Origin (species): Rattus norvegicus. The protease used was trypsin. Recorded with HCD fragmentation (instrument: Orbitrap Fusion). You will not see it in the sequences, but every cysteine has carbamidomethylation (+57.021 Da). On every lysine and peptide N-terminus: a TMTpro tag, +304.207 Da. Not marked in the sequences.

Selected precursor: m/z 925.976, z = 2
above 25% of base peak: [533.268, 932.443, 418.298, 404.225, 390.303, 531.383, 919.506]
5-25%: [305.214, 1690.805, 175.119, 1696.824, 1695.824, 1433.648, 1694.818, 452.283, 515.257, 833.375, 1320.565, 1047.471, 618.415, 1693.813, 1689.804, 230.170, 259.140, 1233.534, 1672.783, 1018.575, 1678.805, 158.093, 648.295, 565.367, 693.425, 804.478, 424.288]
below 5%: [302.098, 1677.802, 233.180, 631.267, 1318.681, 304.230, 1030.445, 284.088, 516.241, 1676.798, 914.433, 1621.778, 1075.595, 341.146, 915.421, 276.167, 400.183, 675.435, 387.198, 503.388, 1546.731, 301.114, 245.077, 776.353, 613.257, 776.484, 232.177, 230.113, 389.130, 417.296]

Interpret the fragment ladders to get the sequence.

Precursor m/z = 925.976, charge = 2+, neutral mass = 1849.937 Da.

y ions in order from the C-terminus, measured from water plus a proton (19.018):
y1 175.119: +156.101 = R
y2 276.167: +101.048 = T
y ion 404.225: +128.058 = tentatively Q, or A + G, order unknown
y ion 533.268: +129.043 = E
y ion 648.295: +115.027 = D
y ion 776.353: +128.058 = Q
y ion 833.375: +57.022 = G
y ion 932.443: +99.068 = V
y ion 1047.471: +115.028 = D
y ion 1233.534: +186.063 = tentatively W, or A + D, or E + G, order unknown
y ion 1320.565: +87.031 = S
y ion 1433.648: +113.083 = L/I
Last y -> MH+ (whole peptide): 417.30 = L/I with the terminal +304.21

In the b series, reading runs from the N-terminus and begins at a proton (1.007):
b1 418.298: +417.291 = L/I with the terminal +304.21
b2 531.383: +113.085 = L/I
b3 618.415: +87.032 = S
b4 675.435: +57.020 = G
b5 804.478: +129.043 = E
b6 919.506: +115.028 = D
b7 1018.575: +99.069 = V
b8 1075.595: +57.020 = G
b10 1318.681: +243.086 = tentatively D + Q, or E + N, or G + W, order unknown

Putting the steps together: LLSGEDVGQDE[gap 128.058]TR. This is not a full sequence. I and L are not distinguished.

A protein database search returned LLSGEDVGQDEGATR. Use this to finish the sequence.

GA accounts for the 128.058 gap (calc. 128.059).
Calculated mass 1849.934 Da; observed 1849.937 Da.

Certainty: confident
Fragment assignments: [(158.09, "y1-NH3+"), (175.12, "y1+"), (230.11, "internal GAT"), (245.08, "internal ED"), (259.14, "y2-NH3+"), (276.17, "y2+"), (284.09, "internal GED-H2O"), (301.11, "internal GQD"), (302.10, "internal GED"), (305.21, "cleaved tag"), (387.20, "y4-NH3+"), (389.13, "internal SGED"), (390.30, "a1+"), (400.18, "internal DVGQ"), (404.23, "y4+"), (418.30, "b1+"), (503.39, "a2+"), (515.26, "y5-H2O+"), (516.24, "y5-NH3+"), (531.38, "b2+"), (533.27, "y5+"), (618.42, "b3+"), (631.27, "y6-NH3+"), (648.30, "y6+"), (675.44, "b4+"), (776.35, "y7+"), (776.48, "a5+"), (804.48, "b5+"), (833.38, "y8+"), (914.43, "y9-H2O+"), (915.42, "y9-NH3+"), (919.51, "b6+"), (932.44, "y9+"), (1018.58, "b7+"), (1030.45, "y10-NH3+"), (1047.47, "y10+"), (1075.60, "b8+"), (1233.53, "y12+"), (1318.68, "b10+"), (1320.57, "y13+"), (1433.65, "y14+")]